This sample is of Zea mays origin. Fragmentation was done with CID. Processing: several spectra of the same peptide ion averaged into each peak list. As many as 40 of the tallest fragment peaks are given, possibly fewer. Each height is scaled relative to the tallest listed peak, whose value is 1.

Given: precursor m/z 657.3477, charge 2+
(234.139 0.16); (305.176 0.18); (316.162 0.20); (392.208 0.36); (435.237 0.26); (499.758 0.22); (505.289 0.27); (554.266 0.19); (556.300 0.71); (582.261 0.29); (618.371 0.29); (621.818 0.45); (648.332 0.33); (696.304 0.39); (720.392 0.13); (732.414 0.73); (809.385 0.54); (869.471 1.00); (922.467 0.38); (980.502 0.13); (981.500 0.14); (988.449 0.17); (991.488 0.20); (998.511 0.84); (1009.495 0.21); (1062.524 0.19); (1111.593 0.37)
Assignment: AMIEHNLLSASK, probability 0.99
Chemical formula: C56H96N16O18S; Theoretical neutral mass: 1312.6809 Da; Share of listed intensity explained: 97%; Backbone bonds with an ion: 10 of 11
Peak annotations: 234.139 y2; 305.176 y3; 392.208 y4; 505.289 y5; 618.371 y6; 732.414 y7; 869.471 y8; 435.237 y8^2; 998.511 y9; 499.758 y9^2; 1111.593 y10; 556.300 y10^2; 621.818 y11^2; 316.162 b3; 582.261 b5; 696.304 b6; 809.385 b7; 922.467 b8; 1009.495 b9; 980.502 y9-H2O; 991.488 b9-H2O; 1062.524 b10-H2O; 554.266 a5; 981.500 a9; 648.332 p-H2O^2